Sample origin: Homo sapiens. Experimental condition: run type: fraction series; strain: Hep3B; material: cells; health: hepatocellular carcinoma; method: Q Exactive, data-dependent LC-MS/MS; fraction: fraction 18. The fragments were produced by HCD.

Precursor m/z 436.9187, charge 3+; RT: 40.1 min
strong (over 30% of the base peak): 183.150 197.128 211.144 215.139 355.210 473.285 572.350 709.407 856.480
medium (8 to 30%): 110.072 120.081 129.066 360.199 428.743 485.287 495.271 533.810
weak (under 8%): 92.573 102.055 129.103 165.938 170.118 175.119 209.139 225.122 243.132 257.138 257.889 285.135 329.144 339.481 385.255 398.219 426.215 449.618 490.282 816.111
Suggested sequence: EIPLFHVLNAR [confident, 99%]
Monoisotopic mass: 1307.7350 Da
Error: -0.6 ppm
Backbone bonds with an ion: 8 of 10
Explained peaks:
- 102.055: a1
- 110.072: H immonium
- 120.081: F immonium
- 175.119: y1
- 183.150: int. IP-CO
- 211.144: int. IP
- 215.139: a2
- 225.122: b2-H2O
- 243.132: b2
- 257.138: int. FH-CO
- 285.135: int. FH
- 355.210: y6(2+)
- 360.199: y3
- 398.219: int. LFH
- 428.743: y7(2+)
- 473.285: y4
- 485.287: y8(2+)
- 495.271: int. PLFH
- 533.810: y9(2+)
- 572.350: y5
- 709.407: y6
- 856.480: y7